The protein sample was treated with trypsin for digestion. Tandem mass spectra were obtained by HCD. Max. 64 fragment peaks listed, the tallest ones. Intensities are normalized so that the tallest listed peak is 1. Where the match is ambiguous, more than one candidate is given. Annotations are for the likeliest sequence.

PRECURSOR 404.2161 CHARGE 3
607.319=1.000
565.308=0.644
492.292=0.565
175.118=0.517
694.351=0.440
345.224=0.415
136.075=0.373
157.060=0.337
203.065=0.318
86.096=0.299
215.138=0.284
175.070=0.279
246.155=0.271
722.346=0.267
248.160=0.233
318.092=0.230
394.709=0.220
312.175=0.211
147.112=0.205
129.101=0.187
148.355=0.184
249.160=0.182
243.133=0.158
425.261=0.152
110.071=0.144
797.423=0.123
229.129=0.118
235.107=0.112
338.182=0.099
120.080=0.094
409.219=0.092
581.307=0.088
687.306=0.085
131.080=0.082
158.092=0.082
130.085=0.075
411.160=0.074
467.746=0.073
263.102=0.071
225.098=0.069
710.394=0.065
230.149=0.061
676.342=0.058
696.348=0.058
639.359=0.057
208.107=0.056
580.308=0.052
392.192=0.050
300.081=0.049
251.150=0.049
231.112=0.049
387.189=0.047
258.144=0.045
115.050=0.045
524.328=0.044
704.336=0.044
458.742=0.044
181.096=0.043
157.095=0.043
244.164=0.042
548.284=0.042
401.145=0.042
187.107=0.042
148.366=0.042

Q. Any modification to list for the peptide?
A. The answer is no.

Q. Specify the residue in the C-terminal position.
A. Residue: arginine (R).

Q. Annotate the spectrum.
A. 86.10 imm. L/I; 110.07 imm. H; 136.08 imm. Y; 158.09 y1-NH3; 175.12 y1; 249.16 a2; 312.18 y2; 338.18 IHS internal; 409.22 IHSA internal; 411.16 HSAD internal; 425.26 y3; 458.74 y8-H2O 2+; 467.75 y8 2+; 524.33 y4; 639.36 y5; 687.31 b6; 710.39 y6; 797.42 y7

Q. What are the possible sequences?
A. YIHSADVLHR (almost certain, 99%)
Likely also present: SDDFVAR (2+, m/z 405.19): 203.07 b2; 246.16 y2; 318.09 b3; 345.22 y3; 492.29 y4; 607.32 y5; 722.35 y6